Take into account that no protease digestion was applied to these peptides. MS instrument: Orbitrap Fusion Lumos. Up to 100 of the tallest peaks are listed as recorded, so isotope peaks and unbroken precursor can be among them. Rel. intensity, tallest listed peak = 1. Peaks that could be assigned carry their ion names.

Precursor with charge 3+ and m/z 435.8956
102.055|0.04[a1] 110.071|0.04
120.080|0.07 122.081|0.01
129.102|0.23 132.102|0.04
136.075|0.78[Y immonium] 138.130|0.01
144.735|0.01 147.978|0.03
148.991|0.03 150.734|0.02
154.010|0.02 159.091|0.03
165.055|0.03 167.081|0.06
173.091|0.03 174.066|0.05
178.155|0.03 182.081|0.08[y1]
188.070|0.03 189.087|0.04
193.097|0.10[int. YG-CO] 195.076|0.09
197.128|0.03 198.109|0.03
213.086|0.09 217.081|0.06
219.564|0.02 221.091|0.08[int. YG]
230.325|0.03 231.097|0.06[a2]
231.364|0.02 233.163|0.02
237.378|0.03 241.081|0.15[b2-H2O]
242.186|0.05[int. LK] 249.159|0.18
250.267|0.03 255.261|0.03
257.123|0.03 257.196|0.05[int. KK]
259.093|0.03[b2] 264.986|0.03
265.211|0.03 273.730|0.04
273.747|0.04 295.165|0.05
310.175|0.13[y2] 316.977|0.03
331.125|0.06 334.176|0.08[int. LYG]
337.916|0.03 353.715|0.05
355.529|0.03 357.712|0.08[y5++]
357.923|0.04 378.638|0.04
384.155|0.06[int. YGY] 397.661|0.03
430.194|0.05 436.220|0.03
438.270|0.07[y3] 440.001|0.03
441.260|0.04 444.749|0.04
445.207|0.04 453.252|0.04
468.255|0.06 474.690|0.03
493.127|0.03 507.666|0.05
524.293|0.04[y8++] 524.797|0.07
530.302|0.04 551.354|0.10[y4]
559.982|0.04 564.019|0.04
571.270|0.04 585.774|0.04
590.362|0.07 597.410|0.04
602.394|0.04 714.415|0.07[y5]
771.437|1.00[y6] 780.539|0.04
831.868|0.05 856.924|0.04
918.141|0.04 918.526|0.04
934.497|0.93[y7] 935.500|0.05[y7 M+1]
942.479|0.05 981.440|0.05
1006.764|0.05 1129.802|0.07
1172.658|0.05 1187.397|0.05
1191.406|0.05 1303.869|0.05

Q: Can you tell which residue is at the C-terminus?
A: Y, tyrosine.

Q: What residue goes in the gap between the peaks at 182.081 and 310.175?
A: Observed difference: 128.094. Matching residue: lysine (K). Residue mass: 128.095.

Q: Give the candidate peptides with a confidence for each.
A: EELYGYLKKY [confident]

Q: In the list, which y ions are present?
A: y1, y2, y3, y4, y5, y6, y7 and y8.

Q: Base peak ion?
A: The signal at m/z 771.437 is annotated y6: the last 6 residues (GYLKKY), charge 1+.

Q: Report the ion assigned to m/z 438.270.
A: The peak at m/z 438.270 belongs to y3, i.e. the last 3 residues (KKY), charge 1+.

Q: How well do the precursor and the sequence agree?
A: The error is -0.2 ppm, given a calculated m/z of 435.8957.